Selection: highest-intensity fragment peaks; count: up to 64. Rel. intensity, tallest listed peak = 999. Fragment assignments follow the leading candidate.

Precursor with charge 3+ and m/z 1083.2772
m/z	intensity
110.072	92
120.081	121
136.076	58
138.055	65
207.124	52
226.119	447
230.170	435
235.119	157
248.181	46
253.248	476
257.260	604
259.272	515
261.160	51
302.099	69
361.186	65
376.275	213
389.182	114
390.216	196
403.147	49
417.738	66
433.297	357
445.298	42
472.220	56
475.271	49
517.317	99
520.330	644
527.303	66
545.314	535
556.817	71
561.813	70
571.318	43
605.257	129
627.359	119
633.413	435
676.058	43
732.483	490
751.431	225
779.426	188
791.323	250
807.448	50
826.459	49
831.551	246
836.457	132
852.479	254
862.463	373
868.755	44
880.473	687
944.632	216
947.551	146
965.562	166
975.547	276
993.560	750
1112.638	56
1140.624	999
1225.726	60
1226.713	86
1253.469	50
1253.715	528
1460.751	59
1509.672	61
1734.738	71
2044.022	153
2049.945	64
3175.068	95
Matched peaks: 376.275 (y1); 433.297 (y2); 520.330 (y3); 633.413 (y4); 732.483 (y5); 831.551 (y6); 944.632 (y7); 545.314 (b2); 779.426 (b4); 390.216 (b4^2); 880.473 (b5); 993.560 (b6); 1140.624 (b7); 1253.715 (b8); 627.359 (b8^2); 2044.022 (b15); 527.303 (b2-H2O); 862.463 (b5-H2O); 975.547 (b6-H2O); 561.813 (b7-H2O^2); 517.317 (a2); 751.431 (a4); 852.479 (a5); 965.562 (a6); 1112.638 (a7); 207.124 (internal PH-CO); 226.119 (internal PQ); 235.119 (internal PH); 261.160 (internal LF); 302.099 (internal DAD); 389.182 (internal PQY); 403.147 (internal TDAD); 605.257 (internal PQYTD); 110.072 (immonium H); 120.081 (immonium F); 136.076 (immonium Y); 230.170 (whole tag)
Candidate peptides:
#1 (+229.16)-SK(+100.02)PHTLFLPQYTDADFILVVLSGK(+229.16) (tentative)
#2 (+229.16)-SK(+100.02)PHTIFLPQYTDADFILVVLSGK(+229.16) (tentative)

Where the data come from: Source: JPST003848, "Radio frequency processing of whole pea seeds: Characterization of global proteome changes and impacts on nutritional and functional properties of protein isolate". Source species: Lathyrus oleraceus subsp. oleraceus. Recorded for this sample: material: seed protein isolate. The protease used was trypsin. Spectrometer: Q Exactive.